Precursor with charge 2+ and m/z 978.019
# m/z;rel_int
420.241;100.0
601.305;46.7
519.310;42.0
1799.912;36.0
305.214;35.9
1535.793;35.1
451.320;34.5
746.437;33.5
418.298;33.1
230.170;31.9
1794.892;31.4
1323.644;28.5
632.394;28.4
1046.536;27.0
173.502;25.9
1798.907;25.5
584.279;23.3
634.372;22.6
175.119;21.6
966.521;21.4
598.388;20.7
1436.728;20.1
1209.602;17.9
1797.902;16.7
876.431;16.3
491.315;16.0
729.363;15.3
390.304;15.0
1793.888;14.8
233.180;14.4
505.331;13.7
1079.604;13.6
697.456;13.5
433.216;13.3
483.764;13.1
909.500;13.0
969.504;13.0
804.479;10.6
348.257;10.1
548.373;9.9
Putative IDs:
#1 [TMTpro]-DVLNYGLFQPASNGR (99%)
Matched intensity: 60%
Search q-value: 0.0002
Species: Rattus norvegicus
Peaks accounted for: 420.24 is b1 | 601.31 is y6 | 519.31 is b2 | 305.21 is tag ion | 1535.79 is y14 | 746.44 is b4 | 1323.64 is y12 | 632.39 is b3 | 1046.54 is y10 | 584.28 is y6-NH3 | 175.12 is y1 | 966.52 is b6 | 1436.73 is y13 | 1209.60 is y11 | 876.43 is y8 | 491.32 is a2 | 729.36 is y7 | 1079.60 is b7 | 433.22 is y4 | 909.50 is b5 | 969.50 is prec-NH3(2+)

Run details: Derived from Rattus norvegicus. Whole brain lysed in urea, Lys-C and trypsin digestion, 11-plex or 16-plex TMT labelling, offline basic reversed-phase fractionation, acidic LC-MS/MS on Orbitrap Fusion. Sample conditions: material: whole brain. Enzyme: trypsin. Fragmentation by HCD; spectra measured on Orbitrap Fusion.